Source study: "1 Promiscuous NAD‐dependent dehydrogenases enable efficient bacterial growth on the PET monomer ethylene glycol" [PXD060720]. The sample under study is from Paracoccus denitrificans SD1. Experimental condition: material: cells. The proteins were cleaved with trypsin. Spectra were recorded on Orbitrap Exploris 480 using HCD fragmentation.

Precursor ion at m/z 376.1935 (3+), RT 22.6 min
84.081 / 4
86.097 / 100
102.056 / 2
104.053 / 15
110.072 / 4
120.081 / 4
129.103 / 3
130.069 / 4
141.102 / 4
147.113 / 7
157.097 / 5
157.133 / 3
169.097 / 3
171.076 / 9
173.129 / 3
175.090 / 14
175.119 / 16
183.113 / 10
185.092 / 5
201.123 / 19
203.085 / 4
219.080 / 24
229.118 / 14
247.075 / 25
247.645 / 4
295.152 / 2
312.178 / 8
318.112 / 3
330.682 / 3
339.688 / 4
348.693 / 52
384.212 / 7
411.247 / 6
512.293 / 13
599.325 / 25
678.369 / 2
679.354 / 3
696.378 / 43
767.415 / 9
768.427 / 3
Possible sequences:
#1 LDMAPSTVHR (prob. 99%)
Modified residues: none; Chemical formula: C47H79N15O15S; Share of listed intensity explained: 89%; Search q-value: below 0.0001; Protein: HTH-type transcriptional regulator BhcR (bhcR, A1B8Z4); Position in protein: 54-63; Organism: Paracoccus denitrificans; Observed mass: 1125.559 Da
Fragment ions: 86.10 immonium L/I, 104.05 immonium M, 110.07 immonium H, 141.10 int(AP-CO), 157.10 int(PS-CO), 169.10 int(AP), 175.09 int(MA-CO), 175.12 y1, 185.09 int(PS), 201.12 a2, 203.09 int(MA), 219.08 int(DM-CO), 229.12 b2, 247.08 int(DM), 247.65 y4-H2O(2+), 295.15 y2-NH3, 312.18 y2, 318.11 int(DMA), 339.69 y6-H2O(2+), 348.69 y6(2+), 384.21 y7(2+), 411.25 y3, 512.29 y4, 599.33 y5, 678.37 y6-H2O, 679.35 y6-NH3, 696.38 y6, 767.42 y7